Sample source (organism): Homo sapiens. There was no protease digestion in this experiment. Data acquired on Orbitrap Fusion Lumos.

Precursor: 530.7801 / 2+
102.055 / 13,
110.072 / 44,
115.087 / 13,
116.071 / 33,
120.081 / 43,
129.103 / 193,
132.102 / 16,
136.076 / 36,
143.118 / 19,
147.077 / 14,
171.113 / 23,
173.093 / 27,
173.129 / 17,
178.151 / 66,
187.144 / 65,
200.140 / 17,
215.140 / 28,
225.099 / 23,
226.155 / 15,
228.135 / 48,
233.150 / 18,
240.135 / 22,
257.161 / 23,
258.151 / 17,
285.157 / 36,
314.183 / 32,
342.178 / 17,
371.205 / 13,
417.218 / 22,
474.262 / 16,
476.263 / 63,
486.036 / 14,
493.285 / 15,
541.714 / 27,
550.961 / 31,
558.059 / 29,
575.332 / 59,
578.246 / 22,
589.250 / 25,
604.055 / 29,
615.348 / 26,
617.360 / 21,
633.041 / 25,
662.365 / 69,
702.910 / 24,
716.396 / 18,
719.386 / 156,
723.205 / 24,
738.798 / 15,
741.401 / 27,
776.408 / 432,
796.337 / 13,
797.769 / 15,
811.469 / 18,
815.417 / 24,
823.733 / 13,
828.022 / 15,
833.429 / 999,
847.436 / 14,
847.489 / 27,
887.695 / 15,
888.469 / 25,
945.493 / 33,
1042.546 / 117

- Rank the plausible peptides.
  GGLGGGSVRFGP
Reliability: 0.99

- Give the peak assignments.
  116.07 [y1] | 120.08 [imm F] | 143.12 [GL-CO internal] | 171.11 [GL internal] | 173.09 [y2] | 200.14 [a3] | 228.14 [b3] | 257.16 [a4] | 285.16 [b4] | 314.18 [a5] | 342.18 [b5] | 371.21 [b9++] | 417.22 [y9++] | 476.26 [y4] | 575.33 [y5] | 662.37 [y6] | 719.39 [y7] | 741.40 [b9] | 776.41 [y8] | 815.42 [y9-H2O] | 833.43 [y9] | 888.47 [b10] | 945.49 [b11]

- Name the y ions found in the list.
  y1, y2, y4, y5, y6, y7, y8 and y9.

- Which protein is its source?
  Keratin, type I cytoskeletal 19 (KRT19, P08727), residues 16 to 27.

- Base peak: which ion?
  The identity of the m/z 833.429 peak is y9: the last 9 residues (GGGSVRFGP), charge 1+.

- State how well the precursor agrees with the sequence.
  -0.5 ppm, based on a calculated m/z of 530.7803.